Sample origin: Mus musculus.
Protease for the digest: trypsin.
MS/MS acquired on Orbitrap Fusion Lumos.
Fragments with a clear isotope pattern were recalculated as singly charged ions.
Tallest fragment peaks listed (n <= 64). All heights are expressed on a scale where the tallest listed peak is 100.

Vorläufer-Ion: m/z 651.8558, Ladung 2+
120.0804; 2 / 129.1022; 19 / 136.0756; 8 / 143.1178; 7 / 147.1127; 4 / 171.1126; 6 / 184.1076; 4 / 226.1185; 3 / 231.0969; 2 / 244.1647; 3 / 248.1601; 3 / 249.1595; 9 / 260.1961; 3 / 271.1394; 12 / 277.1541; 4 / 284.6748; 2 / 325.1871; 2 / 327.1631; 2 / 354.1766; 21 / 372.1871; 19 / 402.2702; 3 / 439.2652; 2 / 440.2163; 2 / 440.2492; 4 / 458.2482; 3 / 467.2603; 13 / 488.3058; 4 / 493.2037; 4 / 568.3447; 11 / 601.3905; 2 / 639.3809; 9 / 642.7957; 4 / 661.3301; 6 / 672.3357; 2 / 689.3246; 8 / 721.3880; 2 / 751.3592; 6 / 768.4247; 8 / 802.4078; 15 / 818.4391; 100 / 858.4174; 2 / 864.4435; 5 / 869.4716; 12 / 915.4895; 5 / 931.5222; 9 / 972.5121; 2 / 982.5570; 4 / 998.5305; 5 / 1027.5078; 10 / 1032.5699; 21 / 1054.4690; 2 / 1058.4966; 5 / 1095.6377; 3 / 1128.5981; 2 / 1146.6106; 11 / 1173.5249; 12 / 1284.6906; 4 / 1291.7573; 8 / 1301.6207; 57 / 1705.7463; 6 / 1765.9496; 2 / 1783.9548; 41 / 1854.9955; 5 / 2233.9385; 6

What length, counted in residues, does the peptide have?
Number of residues: 12.

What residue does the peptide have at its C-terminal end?
Lysine, i.e. K.

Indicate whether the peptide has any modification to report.
Affirmative: carbamidomethylation on the N-terminus.

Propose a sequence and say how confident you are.
[Carbamidomethyl]-VNTIPGFDGVVK
Probability: 90%
Other possibilities: -

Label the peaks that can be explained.
818.4391 = y8; 1032.5699 = y10; 354.1766 = b3-H2O; 372.1871 = b3; 129.1022 = a1; 467.2603 = b4-H2O; 271.1394 = b2; 1146.6106 = y11; 931.5222 = y9; 147.1127 = y1; 402.2702 = y4; 120.0804 = imm F; 1128.5981 = y11-H2O; 721.3880 = y7